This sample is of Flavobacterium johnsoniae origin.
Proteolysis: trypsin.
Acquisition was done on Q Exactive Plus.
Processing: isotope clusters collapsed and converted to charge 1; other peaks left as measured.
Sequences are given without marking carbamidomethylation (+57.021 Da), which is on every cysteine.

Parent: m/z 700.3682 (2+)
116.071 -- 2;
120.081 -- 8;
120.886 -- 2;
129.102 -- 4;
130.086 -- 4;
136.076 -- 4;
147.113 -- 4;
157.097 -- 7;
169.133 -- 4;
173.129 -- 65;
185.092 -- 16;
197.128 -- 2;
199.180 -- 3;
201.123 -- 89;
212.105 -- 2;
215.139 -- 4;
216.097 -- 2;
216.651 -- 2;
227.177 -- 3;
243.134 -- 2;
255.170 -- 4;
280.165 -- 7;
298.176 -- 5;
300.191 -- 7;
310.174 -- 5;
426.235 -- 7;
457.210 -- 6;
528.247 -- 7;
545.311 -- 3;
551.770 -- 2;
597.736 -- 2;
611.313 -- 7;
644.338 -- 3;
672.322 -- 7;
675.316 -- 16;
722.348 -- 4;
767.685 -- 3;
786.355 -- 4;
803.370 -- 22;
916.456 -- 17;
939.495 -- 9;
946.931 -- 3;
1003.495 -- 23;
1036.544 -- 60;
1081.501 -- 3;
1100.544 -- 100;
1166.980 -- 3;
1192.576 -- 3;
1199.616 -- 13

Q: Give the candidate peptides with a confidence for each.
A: SIVPSIQFAM[+15.9949]YK (very high)

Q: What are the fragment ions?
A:
| m/z | ion |
|---|---|
| 147.113 | y1 |
| 310.174 | y2 |
| 457.210 | y3 |
| 528.247 | y4 |
| 675.316 | y5 |
| 803.370 | y6 |
| 916.456 | y7 |
| 1003.495 | y8 |
| 1100.544 | y9 |
| 1199.616 | y10 |
| 201.123 | b2 |
| 300.191 | b3 |
| 129.102 | y1-H2O |
| 130.086 | y1-NH3 |
| 786.355 | y6-NH3 |
| 939.495 | y8-CH4SO |
| 1036.544 | y9-CH4SO |
| 173.129 | a2 |
| 157.097 | int(PS-CO) |
| 169.133 | int(VP-CO) |
| 185.092 | int(PS) |
| 197.128 | int(VP) |
| 280.165 | int(PSI-H2O) |
| 298.176 | int(PSI) |
| 426.235 | int(PSIQ) |
| 644.338 | int(PSIQFA) |
| 120.081 | imm. F |
| 136.076 | imm. Y |

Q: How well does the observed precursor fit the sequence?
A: The theoretical value, m/z 700.3681, yields a relative error of +0.1 ppm.

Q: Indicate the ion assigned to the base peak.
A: At m/z 1100.544: y9, corresponding to the last 9 residues (PSIQFAMYK), charge 1+.